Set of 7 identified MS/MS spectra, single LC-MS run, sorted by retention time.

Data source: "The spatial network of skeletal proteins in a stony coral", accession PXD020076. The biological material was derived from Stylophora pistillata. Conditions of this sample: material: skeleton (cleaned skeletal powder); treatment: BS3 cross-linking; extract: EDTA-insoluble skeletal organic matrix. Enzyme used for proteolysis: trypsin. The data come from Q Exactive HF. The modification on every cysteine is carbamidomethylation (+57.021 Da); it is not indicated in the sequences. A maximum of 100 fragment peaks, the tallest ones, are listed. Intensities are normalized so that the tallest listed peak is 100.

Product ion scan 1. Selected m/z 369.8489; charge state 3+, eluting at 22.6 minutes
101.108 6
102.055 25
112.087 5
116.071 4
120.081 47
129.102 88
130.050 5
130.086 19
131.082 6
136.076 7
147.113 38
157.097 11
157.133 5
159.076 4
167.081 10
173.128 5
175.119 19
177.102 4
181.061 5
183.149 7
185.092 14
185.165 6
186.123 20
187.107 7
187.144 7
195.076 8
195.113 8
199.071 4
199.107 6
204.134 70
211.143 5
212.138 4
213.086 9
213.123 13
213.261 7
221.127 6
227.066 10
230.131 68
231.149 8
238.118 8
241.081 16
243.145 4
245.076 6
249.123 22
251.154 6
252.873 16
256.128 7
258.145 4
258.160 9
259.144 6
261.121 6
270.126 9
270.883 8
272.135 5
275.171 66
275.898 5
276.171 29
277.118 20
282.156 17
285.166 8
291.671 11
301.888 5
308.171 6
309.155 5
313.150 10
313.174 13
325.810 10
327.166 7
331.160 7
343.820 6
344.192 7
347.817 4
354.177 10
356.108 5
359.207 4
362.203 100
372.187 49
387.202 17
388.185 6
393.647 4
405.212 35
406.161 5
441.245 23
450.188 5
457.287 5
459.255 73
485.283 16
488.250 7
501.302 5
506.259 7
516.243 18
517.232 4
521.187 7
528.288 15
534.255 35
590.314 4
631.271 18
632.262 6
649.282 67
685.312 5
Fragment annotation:
362.20	y4
129.10	y1-H2O
459.26	y5
204.13	y2
230.13	y5++
649.28	b5
275.17	y3
120.08	imm F
147.11	y1
405.21	b3
534.26	b4
276.17	b2
102.06	imm E
441.25	y5-H2O
249.12	int. FE-CO
277.12	int. FE
186.12	y2-H2O
130.09	y1-NH3
631.27	b5-H2O
516.24	b4-H2O
387.20	b3-H2O
185.09	int. PS
157.10	int. PS-CO
227.07	int. ED-H2O
313.15	int. PSAG
167.08	int. PS-H2O
213.09	int. DP
258.16	b2-H2O
238.12	int. PSA-H2O
256.13	int. PSA
344.19	y4-H2O
521.19	int. FEED
506.26	a4
187.11	y2-NH3
245.08	int. ED
388.19	b3-NH3
221.13	y5-H2O++
259.14	b2-NH3
131.08	int. SA-CO
632.26	b5-NH3
101.11	a1
406.16	int. FEE
685.31	y7-H2O
517.23	b4-NH3
159.08	int. SA
258.15	y3-NH3
Candidate sequences:
#1 KFEEDPSAGK (prob. 0.99)
Modified residues: none | Explained intensity: 71% | Source protein: Otoancorin (Otoa, A0A2B4SUC9) | Location: 503-512 | Taxon: Stylophora pistillata

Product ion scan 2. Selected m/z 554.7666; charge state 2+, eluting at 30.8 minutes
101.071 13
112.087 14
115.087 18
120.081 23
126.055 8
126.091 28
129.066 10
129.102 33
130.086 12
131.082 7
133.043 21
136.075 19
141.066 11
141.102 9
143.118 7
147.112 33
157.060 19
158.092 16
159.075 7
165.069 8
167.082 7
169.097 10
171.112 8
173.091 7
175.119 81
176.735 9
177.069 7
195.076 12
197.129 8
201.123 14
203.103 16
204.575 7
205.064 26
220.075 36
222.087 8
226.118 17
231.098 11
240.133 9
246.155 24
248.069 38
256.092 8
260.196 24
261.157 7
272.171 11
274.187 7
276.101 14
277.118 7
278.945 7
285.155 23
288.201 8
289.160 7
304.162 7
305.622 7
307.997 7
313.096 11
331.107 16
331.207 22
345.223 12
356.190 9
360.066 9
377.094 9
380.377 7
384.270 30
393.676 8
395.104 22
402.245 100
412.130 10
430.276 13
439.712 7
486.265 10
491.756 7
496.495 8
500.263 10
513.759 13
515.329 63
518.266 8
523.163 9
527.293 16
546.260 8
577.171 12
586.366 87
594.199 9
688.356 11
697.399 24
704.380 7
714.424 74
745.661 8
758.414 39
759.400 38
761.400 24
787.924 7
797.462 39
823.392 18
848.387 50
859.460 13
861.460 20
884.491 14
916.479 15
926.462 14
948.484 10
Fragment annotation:
402.25	y4
586.37	y6
175.12	y1
714.42	y7
515.33	y5
797.46	y8-CH4SO
248.07	b2
220.08	a2
697.40	y7-NH3
246.16	y2
395.10	b3
133.04	a1
861.46	y8
331.11	b3-CH4SO
158.09	y1-NH3
112.09	imm R-NH3
884.49	y9-CH4SO
101.07	imm Q
345.22	y3
577.17	b5-NH3
948.48	y9
377.09	b3-H2O
523.16	b4
594.20	b5
Candidate sequences:
#1 CSM(+15.99)QAIGVAR (prob. 0.99)
Modified residues: oxidation on M3 | Explained intensity: 43% | Source protein: Protein sidekick-2 (SDK2, A0A2B4SHJ2) | Location: 571-580 | Taxon: Stylophora pistillata

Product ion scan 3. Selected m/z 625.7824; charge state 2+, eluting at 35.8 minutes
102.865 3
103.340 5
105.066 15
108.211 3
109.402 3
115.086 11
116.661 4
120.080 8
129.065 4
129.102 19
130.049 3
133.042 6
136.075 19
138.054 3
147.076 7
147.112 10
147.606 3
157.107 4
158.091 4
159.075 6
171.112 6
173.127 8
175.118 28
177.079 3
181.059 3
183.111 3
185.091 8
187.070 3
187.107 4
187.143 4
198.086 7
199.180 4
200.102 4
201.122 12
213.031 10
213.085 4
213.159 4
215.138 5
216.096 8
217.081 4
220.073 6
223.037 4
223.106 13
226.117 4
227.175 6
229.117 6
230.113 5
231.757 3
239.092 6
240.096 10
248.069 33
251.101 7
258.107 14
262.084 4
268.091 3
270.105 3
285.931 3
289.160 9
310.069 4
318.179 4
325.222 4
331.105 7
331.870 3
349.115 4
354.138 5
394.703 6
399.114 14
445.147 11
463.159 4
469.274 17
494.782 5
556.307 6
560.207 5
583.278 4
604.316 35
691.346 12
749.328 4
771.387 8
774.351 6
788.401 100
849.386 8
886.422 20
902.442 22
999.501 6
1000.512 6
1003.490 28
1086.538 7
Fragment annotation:
788.40	y8
604.32	y6
248.07	b2
175.12	y1
1003.49	y10
902.44	y9
691.35	y7
445.15	b4-H2O
289.16	y3
120.08	imm F
185.09	int. PS
216.10	int. TN
331.11	b3-H2O
198.09	int. TN-H2O
133.04	imm C(cam)
220.07	a2
394.70	y8++
560.21	b5
158.09	y1-NH3
349.12	b3
463.16	b4
262.08	int. CT
157.11	y1-H2O
Candidate sequences:
#1 SCTNPSPAFGGR (prob. 0.99)
Modified residues: only the fixed ones | Explained intensity: 46% | Source protein: Hemicentin-1 (HMCN1, A0A2B4RG24) | Location: 470-481 | Taxon: Stylophora pistillata

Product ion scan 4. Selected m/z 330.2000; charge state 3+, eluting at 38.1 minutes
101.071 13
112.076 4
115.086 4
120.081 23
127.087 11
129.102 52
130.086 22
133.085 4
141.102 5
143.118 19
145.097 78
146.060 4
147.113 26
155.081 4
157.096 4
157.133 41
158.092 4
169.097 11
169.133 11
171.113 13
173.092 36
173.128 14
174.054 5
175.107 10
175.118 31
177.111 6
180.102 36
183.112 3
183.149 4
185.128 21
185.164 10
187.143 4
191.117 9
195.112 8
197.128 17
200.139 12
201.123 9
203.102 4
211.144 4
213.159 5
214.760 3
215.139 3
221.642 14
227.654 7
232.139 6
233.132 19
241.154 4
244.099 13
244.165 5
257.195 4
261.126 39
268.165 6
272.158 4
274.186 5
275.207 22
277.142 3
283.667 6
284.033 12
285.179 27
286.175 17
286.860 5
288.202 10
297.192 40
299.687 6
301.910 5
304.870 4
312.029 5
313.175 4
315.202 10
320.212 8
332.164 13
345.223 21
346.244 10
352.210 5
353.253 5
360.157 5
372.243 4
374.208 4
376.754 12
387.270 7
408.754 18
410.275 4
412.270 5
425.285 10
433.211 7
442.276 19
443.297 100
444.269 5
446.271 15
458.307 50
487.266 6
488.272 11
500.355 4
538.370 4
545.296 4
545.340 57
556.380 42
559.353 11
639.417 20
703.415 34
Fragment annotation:
443.30	y4
145.10	a2
129.10	y1-H2O
556.38	y5
297.19	int. PAK
173.09	b2
703.42	y6
147.11	y1
275.21	y2
130.09	y1-NH3
639.42	y6-CH4SO
408.75	y7++
286.18	b3
332.16	int. ALM(+15.99)
376.75	y7-CH4SO++
346.24	y3
425.29	y4-H2O
320.21	y6-CH4SO++
433.21	b4
268.17	b3-H2O
352.21	y6++
444.27	y8++
412.27	y8-CH4SO++
374.21	int. LM(+15.99)I
257.20	y2-H2O
155.08	b2-H2O
410.28	int. IPAK
Candidate sequences:
#1 TALM(+15.99)IPAKK (prob. 0.99)
Modified residues: oxidation on M4 | Explained intensity: 42%

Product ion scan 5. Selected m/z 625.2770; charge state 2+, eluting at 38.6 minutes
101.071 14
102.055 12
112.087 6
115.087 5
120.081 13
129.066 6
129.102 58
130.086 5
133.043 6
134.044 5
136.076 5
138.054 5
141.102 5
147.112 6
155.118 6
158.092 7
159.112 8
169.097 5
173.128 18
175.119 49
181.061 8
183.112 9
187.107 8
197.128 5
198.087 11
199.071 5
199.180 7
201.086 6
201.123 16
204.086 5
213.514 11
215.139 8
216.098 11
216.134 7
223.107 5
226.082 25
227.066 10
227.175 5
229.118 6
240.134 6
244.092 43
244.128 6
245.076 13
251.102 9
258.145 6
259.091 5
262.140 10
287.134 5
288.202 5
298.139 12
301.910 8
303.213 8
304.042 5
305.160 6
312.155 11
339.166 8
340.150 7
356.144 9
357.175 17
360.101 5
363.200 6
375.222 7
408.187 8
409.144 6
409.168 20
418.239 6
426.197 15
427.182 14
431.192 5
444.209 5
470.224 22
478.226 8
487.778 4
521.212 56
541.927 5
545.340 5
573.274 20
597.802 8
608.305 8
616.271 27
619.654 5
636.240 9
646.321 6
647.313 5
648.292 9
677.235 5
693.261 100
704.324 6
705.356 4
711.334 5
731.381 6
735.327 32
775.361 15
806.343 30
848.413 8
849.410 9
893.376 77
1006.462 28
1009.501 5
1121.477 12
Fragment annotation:
693.26	y6
893.38	y8
521.21	y4
175.12	y1
244.09	b2
806.34	y7
1006.46	y9
616.27	parent-H2O++
226.08	b2-H2O
173.13	int. IS-CO
357.18	b3
201.12	int. IS
426.20	b4-H2O
101.07	a1
427.18	b4-NH3
102.06	imm E
1121.48	y10
216.10	a2
227.07	b2-NH3
636.24	y5
183.11	int. IS-H2O
339.17	b3-H2O
340.15	b3-NH3
158.09	y1-NH3
240.13	int. SIG-H2O
229.12	int. DI
258.15	int. SIG
112.09	imm R-NH3
133.04	imm C(cam)
711.33	b7-H2O
287.13	y2-NH3
444.21	b4
Candidate sequences:
#1 QDISIGDGCER (prob. 0.99)
Modified residues: only the fixed ones | Explained intensity: 53% | Source protein: Metalloendopeptidase (nas-4, A0A2B4SWZ4) | Location: 256-266 | Taxon: Stylophora pistillata

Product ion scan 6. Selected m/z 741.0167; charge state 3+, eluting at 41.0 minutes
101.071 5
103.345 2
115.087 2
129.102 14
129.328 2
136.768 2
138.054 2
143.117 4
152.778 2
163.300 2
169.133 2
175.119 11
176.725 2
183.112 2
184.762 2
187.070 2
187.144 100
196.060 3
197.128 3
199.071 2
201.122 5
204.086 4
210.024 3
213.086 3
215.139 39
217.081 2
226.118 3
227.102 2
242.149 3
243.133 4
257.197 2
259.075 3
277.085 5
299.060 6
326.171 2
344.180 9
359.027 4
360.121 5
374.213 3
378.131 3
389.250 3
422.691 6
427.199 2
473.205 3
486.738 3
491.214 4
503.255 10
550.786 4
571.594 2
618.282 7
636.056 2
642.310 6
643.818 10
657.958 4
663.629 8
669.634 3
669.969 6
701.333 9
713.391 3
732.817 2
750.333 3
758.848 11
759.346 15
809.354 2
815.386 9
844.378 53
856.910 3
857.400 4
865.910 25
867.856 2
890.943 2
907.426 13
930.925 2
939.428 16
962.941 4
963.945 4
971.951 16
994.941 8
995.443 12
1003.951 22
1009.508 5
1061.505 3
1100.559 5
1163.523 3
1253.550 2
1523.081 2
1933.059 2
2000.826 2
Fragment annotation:
187.14	a2
844.38	y7
215.14	b2
865.91	y15++
1003.95	y17++
971.95	y17-CH4SO++
939.43	y16++
759.35	y13++ M+1
907.43	y16-CH4SO++
995.44	y17-NH3++
175.12	y1
758.85	y13++
503.26	y4
643.82	y11++
815.39	y14++
344.18	b3
701.33	y12++
994.94	y17-H2O++
618.28	y5
669.97	y17+++ M+1
422.69	y7++
1100.56	y9
360.12	int. EM(+15.99)T-H2O
101.07	imm Q
277.09	int. EM(+15.99)
491.21	b4
857.40	y15-NH3++
550.79	y9++
243.13	int. LE
856.91	y15-H2O++
473.21	b4-H2O
259.08	int. EM(+15.99)-H2O
486.74	y8++
197.13	b2-H2O
750.33	y13-NH3++
378.13	int. EM(+15.99)T
374.21	y3
669.63	y17+++
326.17	b3-H2O
227.10	int. PE
257.20	int. KK
187.07	int. GE
Candidate sequences:
#1 TLEM(+15.99)TLDDGEKKPEDEAQR (prob. 0.99)
Modified residues: oxidation on M4 | Explained intensity: 77% | Source protein: Vitellogenin (AWC38_SpisGene2954, A0A2B4SSW5) | Location: 157-175 | Taxon: Stylophora pistillata

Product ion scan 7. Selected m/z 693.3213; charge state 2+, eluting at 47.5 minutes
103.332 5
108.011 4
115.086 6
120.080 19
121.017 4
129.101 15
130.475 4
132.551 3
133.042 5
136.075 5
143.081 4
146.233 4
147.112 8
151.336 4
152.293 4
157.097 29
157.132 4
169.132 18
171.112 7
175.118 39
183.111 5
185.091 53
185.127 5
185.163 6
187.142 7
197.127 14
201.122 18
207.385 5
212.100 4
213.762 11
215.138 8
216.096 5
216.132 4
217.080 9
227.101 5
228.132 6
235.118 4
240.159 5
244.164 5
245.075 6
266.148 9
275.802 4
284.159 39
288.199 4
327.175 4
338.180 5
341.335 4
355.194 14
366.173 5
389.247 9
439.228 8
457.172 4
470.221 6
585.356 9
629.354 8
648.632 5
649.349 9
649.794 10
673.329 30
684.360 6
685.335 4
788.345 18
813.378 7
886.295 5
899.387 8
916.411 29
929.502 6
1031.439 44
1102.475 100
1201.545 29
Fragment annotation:
1102.48	y9
185.09	b2
1031.44	y8
175.12	y1
284.16	b3
673.33	y5
916.41	y7
1201.55	y10
157.10	a2
120.08	imm F
169.13	int. PV-CO
355.19	b4
197.13	int. PV
266.15	b3-H2O
899.39	y7-NH3
439.23	y3
171.11	int. VA
470.22	b5
338.18	y2
136.08	imm Y
Candidate sequences:
#1 SPVADQDSFTYR (prob. 0.99)
Modified residues: none | Explained intensity: 62% | Source protein: Uncharacterized protein (AWC38_SpisGene9480, A0A2B4S7H3) | Location: 531-542 | Taxon: Stylophora pistillata